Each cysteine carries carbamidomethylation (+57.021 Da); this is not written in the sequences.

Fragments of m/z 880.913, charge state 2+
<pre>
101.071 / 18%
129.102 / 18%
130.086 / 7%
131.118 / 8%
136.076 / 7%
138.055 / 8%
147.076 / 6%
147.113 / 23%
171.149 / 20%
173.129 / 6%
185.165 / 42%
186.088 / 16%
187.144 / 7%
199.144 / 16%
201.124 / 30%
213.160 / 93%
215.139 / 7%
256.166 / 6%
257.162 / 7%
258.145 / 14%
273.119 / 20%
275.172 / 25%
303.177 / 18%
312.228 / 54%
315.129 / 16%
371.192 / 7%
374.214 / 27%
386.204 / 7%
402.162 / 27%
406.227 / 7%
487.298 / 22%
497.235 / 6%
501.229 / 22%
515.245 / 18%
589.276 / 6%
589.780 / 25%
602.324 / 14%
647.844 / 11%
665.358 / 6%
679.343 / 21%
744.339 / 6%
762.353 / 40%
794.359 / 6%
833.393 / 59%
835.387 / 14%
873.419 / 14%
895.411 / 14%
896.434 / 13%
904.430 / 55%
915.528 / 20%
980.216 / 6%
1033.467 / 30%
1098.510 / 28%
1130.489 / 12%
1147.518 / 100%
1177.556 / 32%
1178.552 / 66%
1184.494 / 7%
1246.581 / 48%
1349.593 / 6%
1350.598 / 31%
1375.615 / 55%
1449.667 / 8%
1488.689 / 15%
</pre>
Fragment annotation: 101.07 -> imm Q, 147.08 -> y1, 173.13 -> a2, 186.09 -> internal GQ, 201.12 -> b2, 258.15 -> b3, 273.12 -> internal SGQ, 303.18 -> y2, 315.13 -> internal GQE, 374.21 -> y3, 386.20 -> b4, 402.16 -> internal SGQE, 487.30 -> y4, 497.24 -> b5-H2O, 515.25 -> b5, 602.32 -> y5, 744.34 -> y6-H2O, 762.35 -> y6, 833.39 -> y7, 904.43 -> y8, 1033.47 -> y9, 1130.49 -> y10-NH3, 1147.52 -> y10, 1246.58 -> y11, 1375.62 -> y12
Top candidate: ISGQEVNEAACDIARQ
ID confidence: confident, 99%
Modifications: only the fixed ones; Neutral mass: 1759.811 Da; Order taken from the database: I1-S2

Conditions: The specimen is from Homo sapiens. Conditions of this sample: method: Q Exactive, LC-MS/MS. Fragmentation used: HCD.